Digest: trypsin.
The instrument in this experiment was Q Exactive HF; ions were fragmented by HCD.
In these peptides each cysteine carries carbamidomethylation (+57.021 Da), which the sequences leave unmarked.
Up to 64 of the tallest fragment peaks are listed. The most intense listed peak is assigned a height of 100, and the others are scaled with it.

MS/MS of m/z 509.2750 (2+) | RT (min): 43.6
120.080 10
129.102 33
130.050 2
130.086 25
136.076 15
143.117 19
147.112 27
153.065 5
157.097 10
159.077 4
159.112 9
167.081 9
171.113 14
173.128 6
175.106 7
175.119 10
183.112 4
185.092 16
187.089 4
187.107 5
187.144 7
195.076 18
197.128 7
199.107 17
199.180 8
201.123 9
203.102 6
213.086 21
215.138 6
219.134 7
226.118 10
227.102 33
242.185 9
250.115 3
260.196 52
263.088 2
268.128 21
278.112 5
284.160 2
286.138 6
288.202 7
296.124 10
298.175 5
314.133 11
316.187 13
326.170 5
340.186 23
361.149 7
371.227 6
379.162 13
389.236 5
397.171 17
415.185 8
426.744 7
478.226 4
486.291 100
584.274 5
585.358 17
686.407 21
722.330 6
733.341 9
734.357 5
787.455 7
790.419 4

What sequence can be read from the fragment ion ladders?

A precursor at m/z 509.2750 with charge 2+ means a neutral mass of 1016.535 Da.

In the y series, reading runs from the C-terminus and begins at water plus a proton (19.018):
y1 147.112: +128.094 = K
y2 260.196: +113.084 = L/I
y3 389.236: +129.040 = E
y4 486.291: +97.055 = P
y5 585.358: +99.067 = V
y6 686.407: +101.049 = T
y7 787.455: +101.048 = T
MH+ - last y ion: 230.09 = perhaps E + T (order unknown)

Combined: {230.09}TTVPELK. These steps give only the mass of each gap. Mass does not tell L from I, so L stands for either.

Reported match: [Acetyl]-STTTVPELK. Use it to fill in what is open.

230.09 = [Acetyl]-ST (calculated 230.090)
Calculated mass 1016.539 Da; observed 1016.535 Da.

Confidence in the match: 99%
Fragment matches: y1-H2O at 129.102; b1 at 130.050; y1-NH3 at 130.086; y1 at 147.112; a2 at 203.102; b2-H2O at 213.086; y2-H2O at 242.185; y2 at 260.196; internal TVP at 298.175; b3-H2O at 314.133; internal VPE at 326.170; internal PEL at 340.186; y3-H2O at 371.227; y3 at 389.236; b4-H2O at 415.185; y4 at 486.291; y5 at 585.358; y6 at 686.407; y7 at 787.455